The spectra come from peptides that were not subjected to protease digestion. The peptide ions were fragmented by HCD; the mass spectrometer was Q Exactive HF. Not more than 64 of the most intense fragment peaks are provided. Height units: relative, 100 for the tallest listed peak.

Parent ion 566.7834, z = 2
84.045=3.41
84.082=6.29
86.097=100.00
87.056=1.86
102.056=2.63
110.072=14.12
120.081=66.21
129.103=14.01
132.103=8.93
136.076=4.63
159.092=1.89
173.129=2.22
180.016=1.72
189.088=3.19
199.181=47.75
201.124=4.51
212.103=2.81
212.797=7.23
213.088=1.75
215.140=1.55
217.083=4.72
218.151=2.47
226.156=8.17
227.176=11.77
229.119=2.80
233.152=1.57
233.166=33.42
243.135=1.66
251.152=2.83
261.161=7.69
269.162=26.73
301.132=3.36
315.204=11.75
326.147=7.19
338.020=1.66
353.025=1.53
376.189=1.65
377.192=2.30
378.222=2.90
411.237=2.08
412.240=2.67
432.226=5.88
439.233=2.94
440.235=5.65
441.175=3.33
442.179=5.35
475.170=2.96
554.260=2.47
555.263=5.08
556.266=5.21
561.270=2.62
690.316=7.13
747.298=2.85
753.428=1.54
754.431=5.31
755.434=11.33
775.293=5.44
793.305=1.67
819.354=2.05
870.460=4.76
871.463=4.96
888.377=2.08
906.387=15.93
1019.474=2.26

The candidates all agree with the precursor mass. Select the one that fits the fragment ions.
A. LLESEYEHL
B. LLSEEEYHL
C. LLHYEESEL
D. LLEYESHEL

Choose B, LLSEEEYHL. Ion matches (b and y): 7 for A, 9 for B, 4 for C and 4 for D.

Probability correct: 0.99
Marked peaks: imm E-H2O = 84.05; imm L/I = 86.10; imm E = 102.06; imm H = 110.07; y1 = 132.10; imm Y = 136.08; int. LS-CO = 173.13; int. SE-CO = 189.09; a2 = 199.18; int. LS = 201.12; int. SE = 217.08; b2 = 227.18; y2-H2O = 251.15; y2 = 269.16; int. YH = 301.13; y3 = 432.23; int. SEEE = 475.17; y4 = 561.27; y5 = 690.32; y6 = 819.35; y7-H2O = 888.38; y7 = 906.39; y8 = 1019.47